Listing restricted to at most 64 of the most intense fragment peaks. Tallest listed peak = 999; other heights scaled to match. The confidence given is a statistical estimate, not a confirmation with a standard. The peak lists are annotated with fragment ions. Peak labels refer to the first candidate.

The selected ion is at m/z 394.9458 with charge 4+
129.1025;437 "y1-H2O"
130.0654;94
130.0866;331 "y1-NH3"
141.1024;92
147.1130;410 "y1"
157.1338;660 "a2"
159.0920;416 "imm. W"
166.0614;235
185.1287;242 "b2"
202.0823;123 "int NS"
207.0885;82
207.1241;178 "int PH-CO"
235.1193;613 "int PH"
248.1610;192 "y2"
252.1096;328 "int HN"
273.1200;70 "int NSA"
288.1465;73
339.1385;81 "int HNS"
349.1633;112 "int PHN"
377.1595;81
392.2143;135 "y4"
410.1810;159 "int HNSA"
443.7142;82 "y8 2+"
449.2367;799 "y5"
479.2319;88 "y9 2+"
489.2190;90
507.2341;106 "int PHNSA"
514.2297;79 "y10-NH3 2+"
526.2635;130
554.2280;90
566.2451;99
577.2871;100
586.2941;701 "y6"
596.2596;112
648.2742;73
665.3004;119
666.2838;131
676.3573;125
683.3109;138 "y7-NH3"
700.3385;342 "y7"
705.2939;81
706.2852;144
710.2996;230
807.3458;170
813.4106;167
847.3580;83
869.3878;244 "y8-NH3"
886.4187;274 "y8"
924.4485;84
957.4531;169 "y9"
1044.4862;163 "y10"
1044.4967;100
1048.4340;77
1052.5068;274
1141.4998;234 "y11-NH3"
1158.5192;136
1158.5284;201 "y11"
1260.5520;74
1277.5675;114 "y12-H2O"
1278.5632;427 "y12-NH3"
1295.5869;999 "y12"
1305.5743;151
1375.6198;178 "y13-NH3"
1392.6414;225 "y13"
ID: LAPHNSAWNHGSGTK (secure, 99%)
Molecular formula: C68H101N23O21
Theoretical neutral mass: 1575.7542 Da
Matched intensity: 74%
Bond coverage: 12 of 14
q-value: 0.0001
Protein match: Eukaryotic translation initiation factor 4 gamma 3 isoform X1 (LOC113495640, A0A7E5VPR5)
Organism: Trichoplusia ni
Measured neutral mass: 1575.754 Da
Order not fixed by the main ion series: L1-A2, S12-G13

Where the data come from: Species in the dataset: Spodoptera frugiperda and Trichoplusia ni. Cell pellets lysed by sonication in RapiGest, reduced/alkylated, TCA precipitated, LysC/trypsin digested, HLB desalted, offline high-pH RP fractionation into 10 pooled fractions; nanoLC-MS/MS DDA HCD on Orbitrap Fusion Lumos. Conditions of this sample: strain: High Five; material: cells; extract: tryptic peptides, high pH reversed-phase prefractionated; method: MaxQuant Andromeda peak list, HCD FTMS. The peptides result from digestion with trypsin. Where isotope peaks gave a fragment's charge, it was converted to its singly charged m/z.